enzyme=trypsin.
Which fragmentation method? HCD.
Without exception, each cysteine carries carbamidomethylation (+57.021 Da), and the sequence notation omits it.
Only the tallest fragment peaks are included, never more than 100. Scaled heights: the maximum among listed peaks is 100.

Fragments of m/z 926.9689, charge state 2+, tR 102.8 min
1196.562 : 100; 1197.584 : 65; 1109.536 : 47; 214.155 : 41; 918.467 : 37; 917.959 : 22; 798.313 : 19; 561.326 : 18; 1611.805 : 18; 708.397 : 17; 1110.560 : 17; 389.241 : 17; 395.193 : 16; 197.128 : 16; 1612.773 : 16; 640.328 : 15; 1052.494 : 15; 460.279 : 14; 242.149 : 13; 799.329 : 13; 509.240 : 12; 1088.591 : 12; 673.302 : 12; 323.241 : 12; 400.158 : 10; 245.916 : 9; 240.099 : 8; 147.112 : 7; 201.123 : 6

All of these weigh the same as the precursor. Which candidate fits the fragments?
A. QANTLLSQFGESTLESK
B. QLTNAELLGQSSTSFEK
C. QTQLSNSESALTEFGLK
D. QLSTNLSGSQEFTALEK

Candidate D, QLSTNLSGSQEFTALEK.

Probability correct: 99%
Peak annotations:
y1: 147.112
int(LS): 201.123
a2: 214.155
b2: 242.149
y3: 389.241
y4: 460.279
y5: 561.326
b6-NH3: 640.328
y6: 708.397
precursor-H2O^2: 917.959
precursor-NH3^2: 918.467
y10: 1109.536
y11: 1196.562
y15: 1611.805